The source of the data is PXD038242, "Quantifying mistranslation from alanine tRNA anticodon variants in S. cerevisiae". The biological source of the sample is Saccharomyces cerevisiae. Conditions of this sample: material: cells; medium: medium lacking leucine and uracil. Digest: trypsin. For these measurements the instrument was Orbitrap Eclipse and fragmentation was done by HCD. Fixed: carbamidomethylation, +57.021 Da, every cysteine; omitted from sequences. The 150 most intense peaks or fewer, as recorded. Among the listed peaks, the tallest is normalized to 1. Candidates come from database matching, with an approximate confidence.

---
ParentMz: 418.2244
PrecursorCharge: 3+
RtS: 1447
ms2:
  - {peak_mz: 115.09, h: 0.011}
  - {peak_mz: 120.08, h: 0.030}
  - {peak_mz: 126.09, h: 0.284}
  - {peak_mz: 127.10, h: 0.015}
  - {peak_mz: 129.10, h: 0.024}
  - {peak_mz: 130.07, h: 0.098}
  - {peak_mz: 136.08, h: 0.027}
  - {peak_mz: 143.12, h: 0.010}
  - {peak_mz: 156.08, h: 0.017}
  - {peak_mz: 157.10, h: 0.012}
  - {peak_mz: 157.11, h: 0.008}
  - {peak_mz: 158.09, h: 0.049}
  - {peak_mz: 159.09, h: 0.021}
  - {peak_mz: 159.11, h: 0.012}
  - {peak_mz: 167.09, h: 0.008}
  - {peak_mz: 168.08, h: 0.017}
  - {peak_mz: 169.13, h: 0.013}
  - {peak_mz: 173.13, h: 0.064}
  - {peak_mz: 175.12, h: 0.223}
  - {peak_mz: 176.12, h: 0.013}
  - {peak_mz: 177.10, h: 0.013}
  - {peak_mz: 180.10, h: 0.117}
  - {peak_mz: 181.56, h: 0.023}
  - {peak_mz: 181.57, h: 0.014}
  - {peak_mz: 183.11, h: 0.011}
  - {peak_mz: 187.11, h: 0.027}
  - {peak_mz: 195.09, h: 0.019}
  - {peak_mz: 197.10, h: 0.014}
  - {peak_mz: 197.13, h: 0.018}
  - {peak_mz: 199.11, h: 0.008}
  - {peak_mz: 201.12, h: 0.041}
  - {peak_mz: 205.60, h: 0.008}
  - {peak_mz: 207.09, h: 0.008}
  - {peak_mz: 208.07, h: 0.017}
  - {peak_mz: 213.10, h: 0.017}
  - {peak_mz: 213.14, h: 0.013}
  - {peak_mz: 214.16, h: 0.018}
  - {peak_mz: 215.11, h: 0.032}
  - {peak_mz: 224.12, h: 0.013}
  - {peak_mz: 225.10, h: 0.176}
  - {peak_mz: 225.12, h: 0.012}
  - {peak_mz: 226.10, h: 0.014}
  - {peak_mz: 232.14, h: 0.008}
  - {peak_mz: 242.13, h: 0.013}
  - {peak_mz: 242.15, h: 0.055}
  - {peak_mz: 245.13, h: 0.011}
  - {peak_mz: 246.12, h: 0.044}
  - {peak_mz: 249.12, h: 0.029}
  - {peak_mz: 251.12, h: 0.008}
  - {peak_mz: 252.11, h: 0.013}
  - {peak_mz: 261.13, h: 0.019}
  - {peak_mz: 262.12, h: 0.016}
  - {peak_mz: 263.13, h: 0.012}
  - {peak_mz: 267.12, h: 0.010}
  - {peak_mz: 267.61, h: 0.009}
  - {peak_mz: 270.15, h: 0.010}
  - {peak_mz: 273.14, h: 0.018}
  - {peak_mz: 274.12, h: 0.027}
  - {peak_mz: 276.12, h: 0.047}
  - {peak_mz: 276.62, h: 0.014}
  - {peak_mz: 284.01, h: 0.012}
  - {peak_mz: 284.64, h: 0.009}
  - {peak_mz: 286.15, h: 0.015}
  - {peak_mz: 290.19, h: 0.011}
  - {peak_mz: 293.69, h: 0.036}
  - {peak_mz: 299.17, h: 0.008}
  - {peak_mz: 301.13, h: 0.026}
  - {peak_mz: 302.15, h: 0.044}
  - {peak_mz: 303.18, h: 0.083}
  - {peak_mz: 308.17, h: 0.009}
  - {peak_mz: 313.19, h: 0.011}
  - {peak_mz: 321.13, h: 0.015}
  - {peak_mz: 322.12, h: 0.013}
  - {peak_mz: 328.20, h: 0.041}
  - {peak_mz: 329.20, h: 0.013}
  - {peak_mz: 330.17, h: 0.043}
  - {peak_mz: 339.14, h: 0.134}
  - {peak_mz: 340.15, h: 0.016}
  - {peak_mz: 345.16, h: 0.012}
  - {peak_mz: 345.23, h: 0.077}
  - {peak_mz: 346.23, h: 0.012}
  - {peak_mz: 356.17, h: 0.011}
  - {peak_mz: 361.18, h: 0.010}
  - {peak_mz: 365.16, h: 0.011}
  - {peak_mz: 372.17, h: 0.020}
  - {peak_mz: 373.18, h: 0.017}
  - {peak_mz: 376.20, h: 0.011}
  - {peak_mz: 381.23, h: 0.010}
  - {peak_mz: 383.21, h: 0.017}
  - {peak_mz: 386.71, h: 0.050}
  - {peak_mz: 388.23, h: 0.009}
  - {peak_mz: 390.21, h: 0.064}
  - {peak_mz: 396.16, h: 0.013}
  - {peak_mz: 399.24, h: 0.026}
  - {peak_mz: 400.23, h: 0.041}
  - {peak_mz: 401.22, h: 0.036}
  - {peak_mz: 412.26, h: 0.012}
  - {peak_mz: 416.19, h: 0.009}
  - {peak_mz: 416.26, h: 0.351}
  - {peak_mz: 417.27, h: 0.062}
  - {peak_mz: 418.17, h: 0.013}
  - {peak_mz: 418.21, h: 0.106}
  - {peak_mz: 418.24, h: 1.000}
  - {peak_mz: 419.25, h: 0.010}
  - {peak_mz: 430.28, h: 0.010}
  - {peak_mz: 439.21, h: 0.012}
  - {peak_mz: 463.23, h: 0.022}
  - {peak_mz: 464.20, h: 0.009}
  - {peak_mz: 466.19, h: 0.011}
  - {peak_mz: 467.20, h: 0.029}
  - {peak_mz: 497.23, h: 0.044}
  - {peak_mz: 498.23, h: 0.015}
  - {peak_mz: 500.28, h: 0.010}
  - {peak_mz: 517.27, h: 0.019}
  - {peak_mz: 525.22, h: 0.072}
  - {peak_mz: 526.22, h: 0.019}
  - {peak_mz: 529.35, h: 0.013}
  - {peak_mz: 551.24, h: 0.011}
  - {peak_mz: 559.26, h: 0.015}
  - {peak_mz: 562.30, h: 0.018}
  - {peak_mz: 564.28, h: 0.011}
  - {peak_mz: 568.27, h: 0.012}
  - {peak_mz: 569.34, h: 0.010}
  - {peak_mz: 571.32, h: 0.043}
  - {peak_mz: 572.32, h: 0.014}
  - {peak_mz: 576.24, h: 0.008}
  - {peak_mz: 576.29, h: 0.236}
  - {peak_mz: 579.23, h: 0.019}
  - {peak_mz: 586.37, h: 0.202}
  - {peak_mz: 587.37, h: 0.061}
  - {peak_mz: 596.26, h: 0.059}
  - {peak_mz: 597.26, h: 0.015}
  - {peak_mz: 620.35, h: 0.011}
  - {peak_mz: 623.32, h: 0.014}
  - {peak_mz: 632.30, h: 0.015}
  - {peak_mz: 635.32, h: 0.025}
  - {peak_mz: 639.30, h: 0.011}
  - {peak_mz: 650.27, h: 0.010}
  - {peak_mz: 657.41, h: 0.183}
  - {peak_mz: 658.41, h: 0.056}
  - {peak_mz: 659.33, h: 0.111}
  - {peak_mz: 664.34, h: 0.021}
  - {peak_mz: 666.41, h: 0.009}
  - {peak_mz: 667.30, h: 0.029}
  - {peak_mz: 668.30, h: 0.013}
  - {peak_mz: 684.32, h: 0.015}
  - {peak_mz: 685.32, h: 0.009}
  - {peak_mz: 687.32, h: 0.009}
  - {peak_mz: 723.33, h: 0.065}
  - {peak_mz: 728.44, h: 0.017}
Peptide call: SHNWAAK[Acetyl]AK[Acetyl]R
Confidence: highly likely, 90%
PTMs: acetylation on K7 and acetylation on K9
Molecular formula: C55H85N19O15
Monoisotopic mass: 1251.6473 Da
Error: +3.3 ppm
Matched intensity: 43%
Bond coverage: 8 of 9
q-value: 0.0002
Organism: Saccharomyces cerevisiae
Neutral mass: 1251.651 Da
Order not fixed by the main ion series: S1-H2
Fragment annotation: immonium K(ac)-17 (126.09) | immonium K(ac)-17 iso1 (127.10) | immonium K(ac) (143.12) | y1-18 (157.11) | y1-17 (158.09) | immonium W (159.09) | y1 (175.12) | y1 iso1 (176.12) | a2 (197.10) | b2-18 (207.09) | internal AK[Acetyl]-28 (214.16) | internal HN-28 (224.12) | b2 (225.10) | b2 iso1 (226.10) | internal AK[Acetyl] (242.15) | internal HN (252.11) | internal NW-28 (273.14) | y4^2 (293.69) | internal NW (301.13) | internal AAK[Acetyl] (313.19) | b3-18 (321.13) | b3-17 (322.12) | y2-17 (328.20) | y2-17 iso1 (329.20) | b3 (339.14) | b3 iso1 (340.15) | y2 (345.23) | y2 iso1 (346.23) | internal NWA (372.17) | y3-17 (399.24) | internal K[Acetyl]AK[Acetyl] (412.26) | y3 (416.26) | y3 iso1 (417.27) | a4 (497.23) | a4 iso1 (498.23) | b4 (525.22) | b4 iso1 (526.22) | a5 (568.27) | y4-17 (569.34) | b5-17 (579.23) | y4 (586.37) | y4 iso1 (587.37) | b5 (596.26) | b5 iso1 (597.26) | a6 (639.30) | b6-17 (650.27) | y5 (657.41) | y5 iso1 (658.41) | b6 (667.30) | b6 iso1 (668.30) | y6 (728.44)